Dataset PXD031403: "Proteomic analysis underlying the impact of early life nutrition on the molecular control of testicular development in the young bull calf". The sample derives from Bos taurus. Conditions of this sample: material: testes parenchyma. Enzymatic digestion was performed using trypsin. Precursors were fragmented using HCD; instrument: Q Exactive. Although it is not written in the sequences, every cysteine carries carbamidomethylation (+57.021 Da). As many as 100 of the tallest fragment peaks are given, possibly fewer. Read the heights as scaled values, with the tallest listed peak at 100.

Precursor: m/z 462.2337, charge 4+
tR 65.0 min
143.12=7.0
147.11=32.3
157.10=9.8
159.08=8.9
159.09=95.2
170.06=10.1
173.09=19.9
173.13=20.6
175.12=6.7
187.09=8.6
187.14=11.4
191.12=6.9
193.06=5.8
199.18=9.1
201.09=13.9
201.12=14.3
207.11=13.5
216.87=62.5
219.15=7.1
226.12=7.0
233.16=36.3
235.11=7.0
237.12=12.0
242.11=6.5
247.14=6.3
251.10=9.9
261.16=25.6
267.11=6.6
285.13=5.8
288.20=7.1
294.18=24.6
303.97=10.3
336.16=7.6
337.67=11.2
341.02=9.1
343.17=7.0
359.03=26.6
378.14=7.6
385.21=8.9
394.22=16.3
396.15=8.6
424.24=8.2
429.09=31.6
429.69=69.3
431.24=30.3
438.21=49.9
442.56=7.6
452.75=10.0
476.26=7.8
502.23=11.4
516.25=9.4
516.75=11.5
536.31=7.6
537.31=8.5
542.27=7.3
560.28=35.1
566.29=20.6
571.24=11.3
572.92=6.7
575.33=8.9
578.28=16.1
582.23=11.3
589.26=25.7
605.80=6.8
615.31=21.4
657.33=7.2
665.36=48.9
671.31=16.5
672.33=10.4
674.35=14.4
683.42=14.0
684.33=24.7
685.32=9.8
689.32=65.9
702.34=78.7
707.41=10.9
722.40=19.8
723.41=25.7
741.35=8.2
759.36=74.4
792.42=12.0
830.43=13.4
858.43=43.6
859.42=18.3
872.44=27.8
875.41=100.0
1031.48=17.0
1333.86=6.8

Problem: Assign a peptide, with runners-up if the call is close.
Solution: ITREDSLGVWEEHFK [99%]

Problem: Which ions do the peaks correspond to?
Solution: y1 = 147.11 | y2 = 294.18 | y3 = 431.24 | y4 = 560.28 | y5 = 689.32 | y6 = 875.41 | y6 2+ = 438.21 | y8 = 1031.48 | y8 2+ = 516.25 | y14 3+ = 578.28 | b5 = 615.31 | b6 = 702.34 | b8 = 872.44 | y4-H2O = 542.27 | y5-H2O = 671.31 | y5-H2O 2+ = 336.16 | y6-NH3 2+ = 429.69 | b6-H2O = 684.33 | b6-NH3 = 685.32 | a2 = 187.14 | a6 = 674.35 | GV internal = 157.10 | SL-CO internal = 173.13 | SL internal = 201.12 | EH internal = 267.11 | HF internal = 285.13 | EEH-H2O internal = 378.14 | EEH internal = 396.15 | TRED internal = 502.23 | WEEH internal = 582.23 | W immonium = 159.09 | y8 2+ isotope = 516.75

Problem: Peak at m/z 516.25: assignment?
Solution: m/z 516.25 represents y8 2+, namely the last 8 residues (GVWEEHFK), charge 2+.

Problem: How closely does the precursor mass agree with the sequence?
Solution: Error in ppm: 0.0 (calculated m/z 462.2337).

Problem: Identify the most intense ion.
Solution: The ion at m/z 875.41 is y6, corresponding to the last 6 residues (WEEHFK), charge 1+.